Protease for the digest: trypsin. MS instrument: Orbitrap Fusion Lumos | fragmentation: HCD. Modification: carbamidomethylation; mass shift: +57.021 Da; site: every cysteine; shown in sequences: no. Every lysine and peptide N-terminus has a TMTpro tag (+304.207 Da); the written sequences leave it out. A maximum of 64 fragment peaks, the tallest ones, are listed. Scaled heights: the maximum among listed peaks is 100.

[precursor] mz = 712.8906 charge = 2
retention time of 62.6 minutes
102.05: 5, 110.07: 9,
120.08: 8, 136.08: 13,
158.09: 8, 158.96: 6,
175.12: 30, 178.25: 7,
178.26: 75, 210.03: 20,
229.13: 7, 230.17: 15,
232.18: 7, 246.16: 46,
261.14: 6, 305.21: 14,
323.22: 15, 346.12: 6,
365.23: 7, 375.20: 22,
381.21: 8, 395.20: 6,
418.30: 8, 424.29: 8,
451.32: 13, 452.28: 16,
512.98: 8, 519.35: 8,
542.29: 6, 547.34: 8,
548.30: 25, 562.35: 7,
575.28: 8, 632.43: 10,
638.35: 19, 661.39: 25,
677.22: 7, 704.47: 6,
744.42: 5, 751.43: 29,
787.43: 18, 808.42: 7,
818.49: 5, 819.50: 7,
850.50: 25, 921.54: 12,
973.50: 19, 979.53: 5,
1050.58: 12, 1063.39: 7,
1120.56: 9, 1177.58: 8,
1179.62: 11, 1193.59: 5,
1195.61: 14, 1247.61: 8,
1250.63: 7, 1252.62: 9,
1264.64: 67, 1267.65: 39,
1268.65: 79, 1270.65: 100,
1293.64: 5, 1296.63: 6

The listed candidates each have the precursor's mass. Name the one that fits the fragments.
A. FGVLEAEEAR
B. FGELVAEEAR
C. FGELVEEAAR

Choice B, FGELVAEEAR. Per candidate, the matched b and y ions number 10 for A, 13 for B and 11 for C.

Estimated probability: 0.99
Fragment matches: 246.16: y2, 175.12: y1, 751.43: b4, 850.50: b5, 375.20: y3, 638.35: b3, 973.50: y9, 787.43: y7, 452.28: b1, 305.21: whole tag, 921.54: b6, 1050.58: b7, 1179.62: b8, 120.08: immonium F, 158.09: y1-NH3, 575.28: y5, 424.29: a1, 229.13: y2-NH3, 102.05: immonium E